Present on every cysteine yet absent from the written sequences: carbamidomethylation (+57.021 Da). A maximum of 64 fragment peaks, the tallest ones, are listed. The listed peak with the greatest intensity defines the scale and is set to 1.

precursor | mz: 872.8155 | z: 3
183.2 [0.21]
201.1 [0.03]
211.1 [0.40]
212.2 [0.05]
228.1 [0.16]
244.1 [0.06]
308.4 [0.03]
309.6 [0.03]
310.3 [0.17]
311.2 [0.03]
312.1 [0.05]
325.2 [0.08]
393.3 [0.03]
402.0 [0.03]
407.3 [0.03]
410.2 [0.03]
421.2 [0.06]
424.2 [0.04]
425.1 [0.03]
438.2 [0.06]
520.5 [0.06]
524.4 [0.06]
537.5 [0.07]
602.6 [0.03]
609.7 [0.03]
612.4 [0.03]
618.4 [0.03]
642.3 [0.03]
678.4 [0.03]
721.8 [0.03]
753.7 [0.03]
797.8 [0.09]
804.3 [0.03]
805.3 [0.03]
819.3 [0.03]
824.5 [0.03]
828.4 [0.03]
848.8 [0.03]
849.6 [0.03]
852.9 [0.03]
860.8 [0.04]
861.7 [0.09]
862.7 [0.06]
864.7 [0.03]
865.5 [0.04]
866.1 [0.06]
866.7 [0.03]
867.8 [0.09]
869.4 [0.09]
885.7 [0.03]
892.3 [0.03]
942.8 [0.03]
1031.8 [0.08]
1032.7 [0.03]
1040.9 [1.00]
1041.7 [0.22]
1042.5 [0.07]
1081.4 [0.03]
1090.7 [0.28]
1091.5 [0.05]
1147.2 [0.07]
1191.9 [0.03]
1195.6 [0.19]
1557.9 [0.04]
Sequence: INPLVPVDLVIDHSVIVDEFGTPK [99%]
Calculated mass: 2615.4211 Da | Mass error: +1.4 ppm | Matched intensity: 45% | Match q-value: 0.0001 | Residues whose order the peaks leave open: I1-N2, P6-L9, V10-I16, V17-D18, E19-T22, P23-K24
Fragment assignments:
183.2 [0.21] [none]
201.1 [0.03] [none]
211.1 [0.40] [b2-17]
212.2 [0.05] [none]
228.1 [0.16] [b2]
244.1 [0.06] [y2]
308.4 [0.03] [none]
309.6 [0.03] [none]
310.3 [0.17] [none]
311.2 [0.03] [none]
312.1 [0.05] [none]
325.2 [0.08] [b3]
393.3 [0.03] [none]
402.0 [0.03] [none]
407.3 [0.03] [none]
410.2 [0.03] [a4]
421.2 [0.06] [b4-17]
424.2 [0.04] [none]
425.1 [0.03] [none]
438.2 [0.06] [b4]
520.5 [0.06] [none]
524.4 [0.06] [none]
537.5 [0.07] [none]
602.6 [0.03] [none]
609.7 [0.03] [none]
612.4 [0.03] [none]
618.4 [0.03] [none]
642.3 [0.03] [none]
678.4 [0.03] [y6]
721.8 [0.03] [none]
753.7 [0.03] [none]
797.8 [0.09] [b15-18(2+) or b15-17(2+)]
804.3 [0.03] [none]
805.3 [0.03] [none]
819.3 [0.03] [none]
824.5 [0.03] [none]
828.4 [0.03] [y15(2+)]
848.8 [0.03] [none]
849.6 [0.03] [none]
852.9 [0.03] [none]
860.8 [0.04] [none]
861.7 [0.09] [none]
862.7 [0.06] [none]
864.7 [0.03] [none]
865.5 [0.04] [none]
866.1 [0.06] [none]
866.7 [0.03] [none]
867.8 [0.09] [none]
869.4 [0.09] [none]
885.7 [0.03] [none]
892.3 [0.03] [y8]
942.8 [0.03] [none]
1031.8 [0.08] [y19-18(2+) or y19-17(2+)]
1032.7 [0.03] [none]
1040.9 [1.00] [y19(2+)]
1041.7 [0.22] [none]
1042.5 [0.07] [none]
1081.4 [0.03] [none]
1090.7 [0.28] [none]
1091.5 [0.05] [none]
1147.2 [0.07] [none]
1191.9 [0.03] [none]
1195.6 [0.19] [y22(2+)]
1557.9 [0.04] [none]

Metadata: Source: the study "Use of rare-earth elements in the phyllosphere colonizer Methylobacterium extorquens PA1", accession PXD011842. The sample is from Methylorubrum extorquens PA1. The sample: strain: PA1; material: bacterial cells; setting: in planta (Arabidopsis thaliana phyllosphere). Proteins were proteolysed with trypsin. Recorded with HCD fragmentation (instrument: Orbitrap Fusion). Fragment tolerance: 0.5 m/z.